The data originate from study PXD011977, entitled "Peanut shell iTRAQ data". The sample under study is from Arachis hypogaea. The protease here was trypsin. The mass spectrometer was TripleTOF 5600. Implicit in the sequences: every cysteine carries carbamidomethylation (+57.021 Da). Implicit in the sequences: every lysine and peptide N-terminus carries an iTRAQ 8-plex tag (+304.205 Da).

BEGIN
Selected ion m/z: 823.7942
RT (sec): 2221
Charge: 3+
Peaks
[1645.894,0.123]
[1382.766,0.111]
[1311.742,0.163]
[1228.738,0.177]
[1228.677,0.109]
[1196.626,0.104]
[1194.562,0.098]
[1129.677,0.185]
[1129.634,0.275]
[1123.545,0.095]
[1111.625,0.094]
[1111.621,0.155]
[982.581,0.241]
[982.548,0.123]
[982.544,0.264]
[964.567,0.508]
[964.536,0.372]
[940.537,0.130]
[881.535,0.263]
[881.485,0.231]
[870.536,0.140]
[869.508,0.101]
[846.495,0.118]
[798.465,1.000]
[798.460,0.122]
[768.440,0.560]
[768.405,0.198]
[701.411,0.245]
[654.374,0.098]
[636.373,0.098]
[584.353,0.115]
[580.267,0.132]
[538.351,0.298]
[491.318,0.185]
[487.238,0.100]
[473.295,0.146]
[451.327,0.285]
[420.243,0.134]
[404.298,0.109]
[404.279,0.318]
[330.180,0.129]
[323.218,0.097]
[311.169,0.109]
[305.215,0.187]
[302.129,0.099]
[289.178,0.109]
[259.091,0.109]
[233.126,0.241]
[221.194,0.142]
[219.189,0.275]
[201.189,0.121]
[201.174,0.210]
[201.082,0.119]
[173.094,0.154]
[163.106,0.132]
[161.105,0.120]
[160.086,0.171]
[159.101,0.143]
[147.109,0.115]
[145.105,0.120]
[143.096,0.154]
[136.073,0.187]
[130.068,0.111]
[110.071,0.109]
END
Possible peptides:
1. VSYNITFVTAEAAPYSK | 0.99
PTMs: only the fixed ones
Matched intensity: 37%
Bonds covered: 12 of 16
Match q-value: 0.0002
Measured neutral mass: 2468.361 Da
Ion assignments:
y4+: 798.465
b6-H2O+: 964.536
b1+: 404.279
y2+: 538.351
b7+: 1129.634
y3+: 701.411
b4+: 768.405
Y immonium: 136.073
b2+: 491.318
b9-H2O+: 1311.742
b7-H2O+: 1111.621
b2-H2O+: 473.295
y6+: 940.537
b6+: 982.548
b10-H2O+: 1382.766
b8+: 1228.677
y5+: 869.508
b3+: 654.374
b3-H2O+: 636.373